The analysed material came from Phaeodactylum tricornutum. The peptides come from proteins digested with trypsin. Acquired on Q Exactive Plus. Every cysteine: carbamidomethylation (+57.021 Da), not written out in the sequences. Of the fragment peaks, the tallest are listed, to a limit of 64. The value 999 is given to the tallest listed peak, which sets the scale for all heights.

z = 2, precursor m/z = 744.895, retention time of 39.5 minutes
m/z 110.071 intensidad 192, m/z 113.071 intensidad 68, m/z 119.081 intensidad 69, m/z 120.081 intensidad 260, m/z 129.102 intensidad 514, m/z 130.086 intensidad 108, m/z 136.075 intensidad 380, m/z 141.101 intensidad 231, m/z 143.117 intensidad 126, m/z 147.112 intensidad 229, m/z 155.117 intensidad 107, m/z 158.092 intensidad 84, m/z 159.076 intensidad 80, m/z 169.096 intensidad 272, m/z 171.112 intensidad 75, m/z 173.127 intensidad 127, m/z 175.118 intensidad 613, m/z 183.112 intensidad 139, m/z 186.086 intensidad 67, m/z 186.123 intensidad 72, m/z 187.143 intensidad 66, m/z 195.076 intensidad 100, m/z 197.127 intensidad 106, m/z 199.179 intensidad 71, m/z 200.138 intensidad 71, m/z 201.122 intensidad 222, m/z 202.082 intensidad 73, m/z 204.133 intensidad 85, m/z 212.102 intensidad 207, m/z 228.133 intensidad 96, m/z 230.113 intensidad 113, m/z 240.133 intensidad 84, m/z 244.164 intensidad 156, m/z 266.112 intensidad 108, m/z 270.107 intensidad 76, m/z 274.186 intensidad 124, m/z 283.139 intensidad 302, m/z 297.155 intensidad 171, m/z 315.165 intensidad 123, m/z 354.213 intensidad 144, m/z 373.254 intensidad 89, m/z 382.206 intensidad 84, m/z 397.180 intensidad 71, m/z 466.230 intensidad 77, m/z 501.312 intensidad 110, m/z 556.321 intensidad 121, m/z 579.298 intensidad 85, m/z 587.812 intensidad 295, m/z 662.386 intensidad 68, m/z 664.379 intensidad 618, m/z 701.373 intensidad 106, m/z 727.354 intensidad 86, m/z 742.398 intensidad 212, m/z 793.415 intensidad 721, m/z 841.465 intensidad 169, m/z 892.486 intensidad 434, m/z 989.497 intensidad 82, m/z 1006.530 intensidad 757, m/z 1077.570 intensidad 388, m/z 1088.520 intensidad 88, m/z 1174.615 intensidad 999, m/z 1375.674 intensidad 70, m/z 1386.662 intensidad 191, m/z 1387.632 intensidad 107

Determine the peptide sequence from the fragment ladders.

Converting the precursor at m/z 744.895 (2+) to neutral mass gives 1487.775 Da.

y ions read from the C-terminal end; the starting point is water plus a proton (19.018):
y1 175.118: +156.100 = R
y2 274.186: +99.068 = V
y3 373.254: +99.068 = V
y4 501.312: +128.058 = Q
y5 664.379: +163.067 = Y
y6 793.415: +129.036 = E
y7 892.486: +99.071 = V
y8 1006.530: +114.044 = N
y9 1077.570: +71.040 = A
y10 1174.615: +97.045 = P
From the last y ion up to MH+: 314.17 = a mass that would fit K + W

Series: b; read from: N-terminus; start: a proton (1.007):
b2 201.122: +200.115 = a mass that would fit L/I + S, or T + V
b3 315.165: +114.043 = N

Putting the steps together: <gap 200.115>NPANVEYQVVR. This is not a full sequence.

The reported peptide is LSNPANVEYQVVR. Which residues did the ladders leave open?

LS weighs 200.116, for the gap of 200.115.
Calculated mass 1487.773 Da; observed 1487.775 Da.

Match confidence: firm, 99%
Identified fragments:
ion	m/z
Imm-Y	136.075
int(PA-CO)	141.101
y(1)-NH3	158.092
int(PA)	169.096
a(2)	173.127
y(1)	175.118
b(2)-H2O	183.112
int(AN)	186.086
int(QV-CO)	200.138
b(2)	201.122
int(SN)	202.082
int(NP)	212.102
int(QV)	228.133
y(2)	274.186
int(NPA)	283.139
b(3)-H2O	297.155
b(3)	315.165
y(3)	373.254
int(PANV)	382.206
int(NPAN)	397.180
b(5)-NH3	466.230
y(4)	501.312
y(10)^2+	587.812
y(5)	664.379
y(6)	793.415
y(7)	892.486
y(8)-NH3	989.497
y(8)	1006.530
y(9)	1077.570
y(10)	1174.615